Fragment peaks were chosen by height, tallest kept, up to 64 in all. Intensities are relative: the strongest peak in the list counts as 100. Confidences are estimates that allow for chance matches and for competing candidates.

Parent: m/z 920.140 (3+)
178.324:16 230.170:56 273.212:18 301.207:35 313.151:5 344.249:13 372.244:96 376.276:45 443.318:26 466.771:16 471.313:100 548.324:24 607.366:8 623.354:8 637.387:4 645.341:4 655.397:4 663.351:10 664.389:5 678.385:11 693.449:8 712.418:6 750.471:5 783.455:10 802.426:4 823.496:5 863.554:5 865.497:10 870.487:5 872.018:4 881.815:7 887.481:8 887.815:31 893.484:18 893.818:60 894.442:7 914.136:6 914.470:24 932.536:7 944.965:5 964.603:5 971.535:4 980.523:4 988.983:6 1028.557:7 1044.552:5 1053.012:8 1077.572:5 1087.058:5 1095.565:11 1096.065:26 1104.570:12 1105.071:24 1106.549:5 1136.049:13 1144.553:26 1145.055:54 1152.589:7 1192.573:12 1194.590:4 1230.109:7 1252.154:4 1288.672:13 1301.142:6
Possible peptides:
* [TMT6plex]-AAVPSGASTGIY[Phospho]EALELRDGDK[TMT6plex] (0.99)
Monoisotopic mass: 2757.3992 Da; Backbone bonds with an ion: 14 of 21; Residues the ladder does not order: P4-S5, I11-E13, A14-E16, L17-R18, G20-D21
Matched peaks: 376.28 y1 +K[TMT6plex]; 548.32 y3 +GD; 663.35 y4 +D; 932.54 y6 +LR; 466.77 y6^2; 623.35 y9^2 +ALE; 894.44 y13^2; 944.97 y14^2 +T; 1144.55 y19^2; 301.21 b1 +[TMT6plex]-A; 372.24 b2 +A; 471.31 b3 +V; 655.40 b5 +PS; 712.42 b6 +G; 783.46 b7 +A; 870.49 b8 +S; 971.54 b9 +T; 1028.56 b10 +G; 645.34 y4-H2O; 802.43 y5-NH3; 1044.55 y7-NH3; 1136.05 y19-NH3^2; 637.39 b5-H2O; 273.21 a1; 344.25 a2; 443.32 a3; 887.48 parent-H3PO4^3; 914.14 parent-H2O^3; 914.47 parent-NH3^3; 313.15 int PSGA; 230.17 whole tag; 1145.06 y19^2 isotope

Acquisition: Sample source (organism): Mus musculus. The study asks how the natural compound Corylin delays aging in mice, using proteome, phosphoproteome and lysine acetylome profiling of quadriceps, kidney and liver from male and female mice. Young, aged, and aged Corylin-treated mice are compared, with samples multiplexed by TMT 10-plex labeling alongside a pooled reference channel. These runs are the phosphoproteome part. Proteolysis was carried out with trypsin. The instrument was Orbitrap Fusion Lumos.